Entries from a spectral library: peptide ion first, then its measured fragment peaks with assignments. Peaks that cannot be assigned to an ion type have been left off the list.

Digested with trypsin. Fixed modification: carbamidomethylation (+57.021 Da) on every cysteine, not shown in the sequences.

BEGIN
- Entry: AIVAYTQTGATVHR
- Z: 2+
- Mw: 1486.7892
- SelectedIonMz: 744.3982
284.1921 (18) = b3
312.1793 (2) = y2
355.2281 (10) = b4
362.1948 (3) = y7-H2O(2+)
485.7477 (3) = y9(2+)
490.3015 (3) = a5
512.2874 (4) = y4
518.2887 (9) = b5
567.2820 (10) = y10(2+)
583.3226 (6) = y5
593.8036 (2) = y11-H2O(2+)
594.2979 (11) = y11-NH3(2+)
601.3258 (2) = b6-H2O
602.8118 (4) = y11(2+)
619.3461 (4) = b6
640.3530 (6) = y6
648.3290 (2) = b13-H2O(2+)
741.3952 (45) = y7
848.4409 (2) = b8
852.4276 (4) = y8-NH3
869.4554 (13) = y8
952.4915 (3) = y9-H2O
970.4985 (29) = y9
1133.5673 (9) = y10
1204.5901 (2) = y11
1303.6672 (26) = y12
1487.7885 (100) = p
END
Conf.: high

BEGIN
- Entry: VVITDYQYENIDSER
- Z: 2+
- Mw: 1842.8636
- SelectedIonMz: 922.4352
312.2231 (4) = b3
391.1984 (7) = y3
395.2610 (5) = b4-H2O
413.2679 (6) = b4
493.2278 (11) = int ITDY
506.2163 (31) = y4
658.7881 (3) = y10(2+)
691.3650 (8) = b6
733.3392 (23) = y6
819.4254 (7) = b7
862.3821 (21) = y7
864.3835 (6) = y14-NH3(2+)
982.4803 (5) = b8
1008.4251 (4) = y8-NH3
1025.4528 (19) = y8
1136.5082 (3) = y9-NH3
1515.6161 (14) = y12-NH3
1532.6490 (38) = y12
1645.7271 (37) = y13
1843.8707 (100) = p
END
Conf.: high

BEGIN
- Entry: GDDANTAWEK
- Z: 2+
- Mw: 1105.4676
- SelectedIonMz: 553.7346
276.1540 (11) = y2
341.1061 (11) = b4-H2O
359.1135 (10) = b4
444.2179 (11) = y3-H2O
462.2306 (16) = y3
533.2665 (36) = y4
544.7283 (8) = p-H2O(2+)
634.3185 (39) = y5
748.3556 (100) = y6
819.3908 (9) = y7
934.4184 (26) = y8
END
Conf.: high

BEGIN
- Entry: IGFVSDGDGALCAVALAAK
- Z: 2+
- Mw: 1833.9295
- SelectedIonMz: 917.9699
289.1801 (2) = y3
318.1800 (5) = b3
402.1782 (1) = int GALC
417.2405 (2) = b4
473.3027 (6) = y5
486.2654 (2) = b5-H2O
504.2809 (2) = b5
572.3690 (3) = y6
601.3092 (1) = b6-H2O
619.3068 (8) = b6
643.4069 (4) = y7
666.3282 (1) = y14(2+)
676.3206 (1) = b7
709.8533 (2) = y15(2+)
791.3436 (6) = b8
803.4380 (7) = y8
848.3651 (3) = b9
908.9587 (2) = p-H2O(2+)
1032.4921 (2) = b11
1044.5961 (3) = y11
1216.6377 (1) = y13
1418.7021 (2) = y15
1517.7346 (4) = y16
1664.8237 (7) = y17
1834.9282 (100) = p
END
Conf.: high

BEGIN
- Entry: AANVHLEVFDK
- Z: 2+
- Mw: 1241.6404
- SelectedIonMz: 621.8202
244.1265 (2) = y2-H2O
245.1109 (2) = y2-NH3
257.1203 (2) = b3
262.1341 (2) = y2
356.1834 (2) = b4
409.1976 (3) = y3
444.2279 (1) = y7(2+)
493.2422 (2) = b5
508.2702 (5) = y4
542.2671 (1) = y9-NH3(2+)
586.2983 (8) = y10(2+)
606.3267 (2) = b6
612.8114 (3) = p-H2O(2+)
637.3160 (2) = y5
735.3731 (7) = b7
750.3967 (8) = y6
834.4430 (7) = b8
887.4569 (15) = y7
986.5344 (2) = y8
1100.5637 (16) = y9
1171.6000 (8) = y10
1242.6372 (100) = p
END
Conf.: high